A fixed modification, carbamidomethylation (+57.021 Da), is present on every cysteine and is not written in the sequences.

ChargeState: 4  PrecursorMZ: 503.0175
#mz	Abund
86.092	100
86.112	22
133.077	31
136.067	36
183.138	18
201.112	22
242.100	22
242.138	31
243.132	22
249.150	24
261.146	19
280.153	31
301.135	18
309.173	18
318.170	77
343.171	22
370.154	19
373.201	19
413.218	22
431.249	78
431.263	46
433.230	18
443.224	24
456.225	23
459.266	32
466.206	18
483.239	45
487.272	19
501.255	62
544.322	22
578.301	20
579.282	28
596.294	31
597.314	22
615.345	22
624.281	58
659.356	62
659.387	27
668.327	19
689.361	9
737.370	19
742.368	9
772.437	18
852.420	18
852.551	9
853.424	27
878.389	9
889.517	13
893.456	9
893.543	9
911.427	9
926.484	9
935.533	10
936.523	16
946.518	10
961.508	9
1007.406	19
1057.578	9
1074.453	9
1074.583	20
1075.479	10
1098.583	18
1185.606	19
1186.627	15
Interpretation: LQTSAIPLSYYLDILGNK
Estimated probability: 99%
Mods: none | Molecular formula: C93H149N21O28 | Calculated monoisotopic mass: 2008.0881 Da | Precursor error: -23.5 ppm | Bonds covered: 9 of 17 | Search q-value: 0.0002 | Precursor neutral mass: 2008.041 Da | Order not fixed by the main ion series: L1-A5, I6-L8, D13-I14, N17-K18
Peaks accounted for: y2+ 261.146, y3+ 318.170, y4+ 431.263, y6+ 659.387, y7+ 772.437, y8+ 935.533, y9+ 1098.583, y10+ 1185.606, b5+ 501.255, b10+ 1074.583, y8-H2O++ 459.266, y12-H2O++ 689.361, b4-NH3+ 413.218, b5-H2O+ 483.239, b6-NH3+ 597.314, b9-H2O+ 893.543, b10-NH3+ 1057.578, int TSAI 373.201, y10+ isotope 1186.627

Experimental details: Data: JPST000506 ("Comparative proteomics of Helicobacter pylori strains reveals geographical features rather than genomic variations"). Experimental condition: organism: Helicobacter pylori. The peptides come from proteins digested with trypsin.